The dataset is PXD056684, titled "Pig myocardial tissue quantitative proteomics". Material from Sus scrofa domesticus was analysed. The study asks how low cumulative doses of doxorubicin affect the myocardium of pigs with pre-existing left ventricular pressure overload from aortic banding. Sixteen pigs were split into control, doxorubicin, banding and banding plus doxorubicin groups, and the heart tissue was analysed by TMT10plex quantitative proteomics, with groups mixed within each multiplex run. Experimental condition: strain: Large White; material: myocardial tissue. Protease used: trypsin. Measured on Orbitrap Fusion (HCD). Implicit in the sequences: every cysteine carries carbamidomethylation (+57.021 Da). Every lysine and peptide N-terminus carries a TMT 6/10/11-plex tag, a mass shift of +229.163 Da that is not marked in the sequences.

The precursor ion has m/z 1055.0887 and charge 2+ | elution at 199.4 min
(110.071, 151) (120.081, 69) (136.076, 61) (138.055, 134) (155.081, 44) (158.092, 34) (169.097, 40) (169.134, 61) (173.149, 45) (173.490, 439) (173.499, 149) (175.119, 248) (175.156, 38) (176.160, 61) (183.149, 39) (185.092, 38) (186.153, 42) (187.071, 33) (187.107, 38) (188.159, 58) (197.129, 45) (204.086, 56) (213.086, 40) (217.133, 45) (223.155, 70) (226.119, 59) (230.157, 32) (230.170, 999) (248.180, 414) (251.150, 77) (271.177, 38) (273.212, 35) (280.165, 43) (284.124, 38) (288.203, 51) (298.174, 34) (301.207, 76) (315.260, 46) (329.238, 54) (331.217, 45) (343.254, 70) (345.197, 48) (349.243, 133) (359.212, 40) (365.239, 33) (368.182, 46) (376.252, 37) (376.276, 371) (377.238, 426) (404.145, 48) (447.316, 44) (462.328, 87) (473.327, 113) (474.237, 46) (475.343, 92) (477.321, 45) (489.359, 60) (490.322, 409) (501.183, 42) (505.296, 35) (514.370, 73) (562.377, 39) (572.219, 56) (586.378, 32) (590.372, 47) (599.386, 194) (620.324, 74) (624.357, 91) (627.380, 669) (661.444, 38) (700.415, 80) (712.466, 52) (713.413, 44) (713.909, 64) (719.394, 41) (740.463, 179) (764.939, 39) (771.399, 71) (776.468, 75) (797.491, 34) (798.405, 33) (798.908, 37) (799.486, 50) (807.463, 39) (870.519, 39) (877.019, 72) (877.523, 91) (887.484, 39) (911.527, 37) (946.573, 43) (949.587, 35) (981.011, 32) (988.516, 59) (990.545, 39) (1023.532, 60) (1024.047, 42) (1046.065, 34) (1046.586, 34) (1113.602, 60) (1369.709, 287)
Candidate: FLHIPTMENGPELILR - 99%
PTMs: only the fixed ones
Theoretical neutral mass: 2108.1655 Da
Explained intensity: 45%
From protein: Branched-chain-amino-acid aminotransferase, mitochondrial (BCAT2, A0A8D1P2D0)
Location: 562-577
Neutral mass: 2108.163 Da
Fragment assignments: {"230.170": "cleaved tag", "627.380": "b_3", "377.238": "b_1", "490.322": "b_2", "1369.709": "b_10", "175.119": "y_1", "599.386": "a_3", "740.463": "b_4", "110.071": "H immonium", "349.243": "a_1", "462.328": "a_2", "514.370": "y_4", "120.081": "F immonium", "712.466": "a_4", "288.203": "y_2", "271.177": "y_2-17", "284.124": "int GPE", "798.908": "b_12^2+ isotope", "911.527": "y_8", "158.092": "y_1-17", "797.491": "y_7", "798.405": "b_12^2+"}